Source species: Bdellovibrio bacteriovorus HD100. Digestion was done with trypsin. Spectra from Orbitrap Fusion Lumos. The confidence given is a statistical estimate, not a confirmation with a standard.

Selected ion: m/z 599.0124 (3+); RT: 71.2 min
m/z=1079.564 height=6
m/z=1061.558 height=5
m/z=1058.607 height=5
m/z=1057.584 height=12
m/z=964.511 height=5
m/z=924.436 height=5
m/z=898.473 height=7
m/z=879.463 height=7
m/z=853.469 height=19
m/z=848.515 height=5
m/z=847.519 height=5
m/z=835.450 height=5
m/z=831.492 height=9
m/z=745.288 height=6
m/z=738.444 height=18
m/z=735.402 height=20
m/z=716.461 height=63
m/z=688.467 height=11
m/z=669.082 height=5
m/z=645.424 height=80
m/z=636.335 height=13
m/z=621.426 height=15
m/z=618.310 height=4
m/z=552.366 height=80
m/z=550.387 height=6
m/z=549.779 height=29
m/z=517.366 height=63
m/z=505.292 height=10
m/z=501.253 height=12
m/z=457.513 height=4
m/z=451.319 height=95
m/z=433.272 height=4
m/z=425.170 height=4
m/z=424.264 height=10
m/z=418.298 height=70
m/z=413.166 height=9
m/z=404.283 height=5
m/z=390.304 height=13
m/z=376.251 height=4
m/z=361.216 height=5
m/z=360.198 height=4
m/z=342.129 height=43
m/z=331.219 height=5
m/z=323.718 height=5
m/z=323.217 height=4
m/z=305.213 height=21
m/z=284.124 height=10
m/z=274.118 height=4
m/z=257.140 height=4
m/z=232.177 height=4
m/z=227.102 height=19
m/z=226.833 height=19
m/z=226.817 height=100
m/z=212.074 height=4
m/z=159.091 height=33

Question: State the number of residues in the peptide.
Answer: It contains 10 residues.

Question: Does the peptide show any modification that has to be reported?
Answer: Yes; a TMTpro tag on the N-terminus and a TMTpro tag on K10.

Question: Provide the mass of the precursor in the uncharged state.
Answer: Applying (m/z − 1.00728) × 3 yields 1794.015 Da.

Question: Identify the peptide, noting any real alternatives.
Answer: [+304.2071]-LVQAPEDWTK[+304.2071]
Confidence: almost certain

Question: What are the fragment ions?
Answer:
mz,ion
451.319,y1 +K[+304.2071]
552.366,y2 +T
738.444,y3 +W
853.469,y4 +D
1079.564,y6 +PE
418.298,b1 +[+304.2071]-L
517.366,b2 +V
645.424,b3 +Q
716.461,b4 +A
1057.584,b7 +PED
361.216,y3-NH3 2+
964.511,y5-H2O
1061.558,y6-H2O
390.304,a1
688.467,a4
227.102,int PE
342.129,int PED
413.166,int APED
159.091,imm(W)
305.213,cleaved tag

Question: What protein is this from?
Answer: Uncharacterized protein (Bd1199, Q6MNP4), residues 97 to 106.

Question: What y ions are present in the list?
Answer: y1, y2, y3, y4 and y6.